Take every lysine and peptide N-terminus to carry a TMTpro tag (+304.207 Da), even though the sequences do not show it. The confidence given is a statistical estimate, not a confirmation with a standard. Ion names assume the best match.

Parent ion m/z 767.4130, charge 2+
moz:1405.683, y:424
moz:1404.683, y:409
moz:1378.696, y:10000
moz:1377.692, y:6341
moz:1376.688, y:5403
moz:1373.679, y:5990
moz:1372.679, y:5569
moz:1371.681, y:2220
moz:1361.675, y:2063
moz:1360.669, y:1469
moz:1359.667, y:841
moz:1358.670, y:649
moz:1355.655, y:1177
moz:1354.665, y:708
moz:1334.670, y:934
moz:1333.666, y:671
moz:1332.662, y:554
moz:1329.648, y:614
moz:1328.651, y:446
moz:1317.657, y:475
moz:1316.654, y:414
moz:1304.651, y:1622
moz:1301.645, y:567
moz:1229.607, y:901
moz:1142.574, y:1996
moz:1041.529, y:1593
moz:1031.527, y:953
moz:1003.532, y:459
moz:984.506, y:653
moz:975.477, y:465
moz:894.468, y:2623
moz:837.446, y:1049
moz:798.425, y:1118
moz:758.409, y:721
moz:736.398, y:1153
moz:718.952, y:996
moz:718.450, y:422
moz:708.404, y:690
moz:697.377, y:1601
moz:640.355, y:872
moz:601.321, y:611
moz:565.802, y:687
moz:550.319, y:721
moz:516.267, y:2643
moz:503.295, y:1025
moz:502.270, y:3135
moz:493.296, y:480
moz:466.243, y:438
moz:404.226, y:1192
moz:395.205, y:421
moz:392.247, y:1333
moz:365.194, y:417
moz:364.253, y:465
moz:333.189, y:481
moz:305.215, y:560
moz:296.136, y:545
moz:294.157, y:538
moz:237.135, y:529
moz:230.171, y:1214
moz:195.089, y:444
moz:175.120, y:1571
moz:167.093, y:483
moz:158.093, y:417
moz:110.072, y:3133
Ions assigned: [(175.120, "y1+"), (333.189, "y3+"), (404.226, "y4+"), (503.295, "y5+"), (640.355, "y6+"), (697.377, "y7+"), (798.425, "y8+"), (984.506, "y9+"), (1041.529, "y10+"), (1142.574, "y11+"), (392.247, "b1+"), (493.296, "b2+"), (550.319, "b3+"), (736.398, "b4+"), (837.446, "b5+"), (894.468, "b6+"), (1031.527, "b7+"), (516.267, "b7++"), (565.802, "b8++"), (601.321, "b9++"), (158.093, "y1-NH3+"), (364.253, "a1+"), (708.404, "a4+"), (1003.532, "a7+"), (758.409, "precursor-H2O++"), (294.157, "internal GHV"), (296.136, "internal TGH"), (365.194, "internal GHVA"), (395.205, "internal TGHV"), (110.072, "imm H"), (305.215, "intact tag")]
Possible sequences:
#1 STGWTGHVAGTR, near certain
Modified residues: only the fixed ones
Elemental formula: C60[13C]7H105N19[15N]2O20
Calculated mass: 1532.8020 Da
Precursor error: +6.1 ppm
Matched intensity: 36%
Bond coverage: 10 of 11
From protein: Nicotinate-nucleotide pyrophosphorylase [carboxylating] (Qprt, Q91X91)
Residues: 127-138
Observed mass: 1532.811 Da
Order not shown by the fragments: G10-T11

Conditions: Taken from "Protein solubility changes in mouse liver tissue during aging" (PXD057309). In terms of species, the sample is from Mus musculus. Experimental condition: run type: fraction series; material: liver; fraction: 40. Proteolysis: trypsin. The mass spectrometer used was Orbitrap Exploris 480, with HCD as the fragmentation method.